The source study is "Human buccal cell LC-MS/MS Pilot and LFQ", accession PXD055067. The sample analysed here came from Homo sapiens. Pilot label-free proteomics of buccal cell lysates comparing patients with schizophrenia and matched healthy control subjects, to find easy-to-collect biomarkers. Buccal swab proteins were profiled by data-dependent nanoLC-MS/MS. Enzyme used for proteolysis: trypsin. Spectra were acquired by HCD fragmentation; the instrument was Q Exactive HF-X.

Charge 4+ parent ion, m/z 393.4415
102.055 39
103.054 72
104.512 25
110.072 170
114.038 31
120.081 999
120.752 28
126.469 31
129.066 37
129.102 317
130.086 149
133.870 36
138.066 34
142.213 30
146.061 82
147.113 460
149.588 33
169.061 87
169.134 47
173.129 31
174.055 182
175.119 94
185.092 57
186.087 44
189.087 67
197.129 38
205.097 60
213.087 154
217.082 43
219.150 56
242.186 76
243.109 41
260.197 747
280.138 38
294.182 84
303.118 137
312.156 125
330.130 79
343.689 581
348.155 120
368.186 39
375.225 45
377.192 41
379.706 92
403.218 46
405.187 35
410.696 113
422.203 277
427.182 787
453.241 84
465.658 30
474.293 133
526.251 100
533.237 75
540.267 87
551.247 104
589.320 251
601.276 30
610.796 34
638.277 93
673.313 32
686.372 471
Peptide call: FGQGVHHGLSEGW[Dioxidation]K
Assignment confidence: tentative
Next best: none found
Observed mass: 1569.737 Da
Interpreted peaks: 147.113: y1, 422.203: y3, 551.247: y4, 638.277: y5, 205.097: b2, 410.696: b8^2, 129.102: y1-H2O, 130.086: y1-NH3, 348.155: y2-NH3, 533.237: y4-H2O, 610.796: y11-H2O^2, 243.109: int GQG, 102.055: Imm-E, 110.072: Imm-H, 120.081: Imm-F